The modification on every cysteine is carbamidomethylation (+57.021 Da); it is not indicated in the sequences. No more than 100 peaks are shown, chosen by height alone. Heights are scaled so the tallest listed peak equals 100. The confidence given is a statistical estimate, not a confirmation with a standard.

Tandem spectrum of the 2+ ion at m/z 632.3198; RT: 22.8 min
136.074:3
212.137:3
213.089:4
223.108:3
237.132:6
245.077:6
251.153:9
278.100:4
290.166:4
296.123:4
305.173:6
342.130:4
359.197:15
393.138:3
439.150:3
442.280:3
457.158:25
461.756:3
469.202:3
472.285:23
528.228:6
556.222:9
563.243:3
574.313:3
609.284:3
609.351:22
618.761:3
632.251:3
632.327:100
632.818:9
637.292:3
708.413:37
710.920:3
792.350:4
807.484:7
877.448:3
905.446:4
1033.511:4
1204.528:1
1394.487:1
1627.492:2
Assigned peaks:
| m/z | ion |
|---|---|
| 708.413 | y6 |
| 457.158 | b4 |
| 472.285 | y4 |
| 609.351 | y5 |
| 359.197 | y3 |
| 556.222 | b5 |
| 807.484 | y7 |
| 237.132 | int. VH |
| 245.077 | int. ED |
| 305.173 | y5(2+) |
| 528.228 | a5 |
| 213.089 | b2 |
| 342.130 | b3 |
| 792.350 | b7 |
| 905.446 | b8 |
| 439.150 | b4-18 |
| 461.756 | y8(2+) |
| 637.292 | b6-18 |
Peptide: [Gln->pyro-Glu]-QTEDVVHLSPR (0.99)
PTMs: cyclisation to pyroglutamate on the N-terminus; Backbone bonds with an ion: 7 of 10; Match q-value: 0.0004

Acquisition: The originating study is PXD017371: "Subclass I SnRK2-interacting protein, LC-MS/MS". The sample originates from Arabidopsis thaliana. The sample: material: seedlings, GFP immunoprecipitate; extract: anti-GFP co-immunoprecipitation. Digestion: trypsin. The peptides were measured on TripleTOF 5600.